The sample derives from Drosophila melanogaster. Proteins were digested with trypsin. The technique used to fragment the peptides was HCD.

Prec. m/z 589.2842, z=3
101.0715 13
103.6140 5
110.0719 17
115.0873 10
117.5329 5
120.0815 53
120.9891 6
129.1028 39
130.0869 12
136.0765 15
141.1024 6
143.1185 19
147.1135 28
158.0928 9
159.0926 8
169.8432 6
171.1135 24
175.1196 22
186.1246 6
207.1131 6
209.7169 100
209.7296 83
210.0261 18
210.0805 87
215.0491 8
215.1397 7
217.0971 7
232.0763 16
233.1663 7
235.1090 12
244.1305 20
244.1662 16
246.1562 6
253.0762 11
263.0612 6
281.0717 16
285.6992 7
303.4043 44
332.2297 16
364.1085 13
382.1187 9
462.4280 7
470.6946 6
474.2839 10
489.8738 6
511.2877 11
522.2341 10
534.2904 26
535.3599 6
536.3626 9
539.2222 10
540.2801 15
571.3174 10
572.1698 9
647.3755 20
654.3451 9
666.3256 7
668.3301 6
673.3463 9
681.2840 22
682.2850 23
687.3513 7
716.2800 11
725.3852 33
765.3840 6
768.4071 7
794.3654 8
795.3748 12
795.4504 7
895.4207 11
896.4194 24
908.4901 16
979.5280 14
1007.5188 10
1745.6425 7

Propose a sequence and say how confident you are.
AC[Carbamidomethyl]QNQNAANFLSN[Deamidated]GKK, high

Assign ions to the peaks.
101.0715: imm(Q)
120.0815: imm(F)
129.1028: y1-H2O
130.0869: y1-NH3
147.1135: y1
232.0763: b2
332.2297: y3
534.2904: y5
647.3755: y6
716.2800: b6
908.4901: y8
979.5280: y9

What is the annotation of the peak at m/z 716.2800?
Identity of m/z 716.2800: b6 - the first 6 residues (ACQNQN), charge 1+.